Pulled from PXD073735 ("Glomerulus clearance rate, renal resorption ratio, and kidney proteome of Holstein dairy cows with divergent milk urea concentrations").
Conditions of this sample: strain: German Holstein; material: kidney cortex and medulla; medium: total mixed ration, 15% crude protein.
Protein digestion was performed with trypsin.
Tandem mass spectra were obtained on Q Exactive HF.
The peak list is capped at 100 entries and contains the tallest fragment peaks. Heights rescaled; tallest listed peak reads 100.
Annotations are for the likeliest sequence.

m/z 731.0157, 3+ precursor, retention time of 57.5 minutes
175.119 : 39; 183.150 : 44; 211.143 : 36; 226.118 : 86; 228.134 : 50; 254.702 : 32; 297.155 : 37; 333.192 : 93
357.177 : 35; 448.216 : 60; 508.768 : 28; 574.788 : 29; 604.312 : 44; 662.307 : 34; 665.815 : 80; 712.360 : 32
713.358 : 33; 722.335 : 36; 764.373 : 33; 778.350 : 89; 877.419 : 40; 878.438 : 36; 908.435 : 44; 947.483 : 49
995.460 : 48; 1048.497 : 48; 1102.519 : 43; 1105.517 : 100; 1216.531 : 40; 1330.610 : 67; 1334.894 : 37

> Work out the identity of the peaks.
| m/z | ion |
|---|---|
| 333.192 | y2 +WK |
| 448.216 | y3 +D |
| 604.312 | y5 +GV |
| 778.350 | y6 +C[Propionamide] |
| 877.419 | y7 +V |
| 1048.497 | y9 +GN |
| 1105.517 | y10 +G |
| 1330.610 | y12 +PQ |
| 665.815 | y12 2+ |
| 228.134 | b2 +LN |
| 357.177 | b3 +E |
| 662.307 | b6 +ASF |
| 1216.531 | y11-NH3 |
| 226.118 | int. PQ |
| 297.155 | int. QAP |

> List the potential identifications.
LNEASFQAPQGGNVC[Propionamide]GVDWK (very high)

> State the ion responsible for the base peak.
The ion at m/z 1105.517 is y10, corresponding to the last 10 residues (GGNVCGVDWK), charge 1+.